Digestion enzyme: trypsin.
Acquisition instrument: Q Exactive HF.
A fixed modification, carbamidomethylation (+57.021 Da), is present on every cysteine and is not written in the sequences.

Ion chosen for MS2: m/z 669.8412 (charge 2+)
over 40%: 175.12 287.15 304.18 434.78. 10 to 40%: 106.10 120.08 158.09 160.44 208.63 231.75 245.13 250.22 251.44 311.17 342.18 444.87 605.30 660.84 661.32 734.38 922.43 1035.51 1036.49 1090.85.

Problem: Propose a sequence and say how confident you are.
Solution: FRLTSESTNQR, probability 99%

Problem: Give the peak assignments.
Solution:
- immonium F, 120.08
- y1-NH3, 158.09
- y1, 175.12
- b2-NH3, 287.15
- b2, 304.18
- y5, 605.30
- parent-H2O^2, 660.84
- parent-NH3^2, 661.32
- b6, 734.38
- y8, 922.43
- y9, 1035.51
- b9, 1036.49

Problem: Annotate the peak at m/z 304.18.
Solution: m/z 304.18 corresponds to b2, i.e. the first 2 residues (FR), charge 1+.

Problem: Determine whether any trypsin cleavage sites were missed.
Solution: 1, C-terminal to R2.

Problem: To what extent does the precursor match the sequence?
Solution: The calculated value is m/z 669.8417, and the resulting error is -0.7 ppm.

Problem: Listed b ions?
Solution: b2, b6 and b9.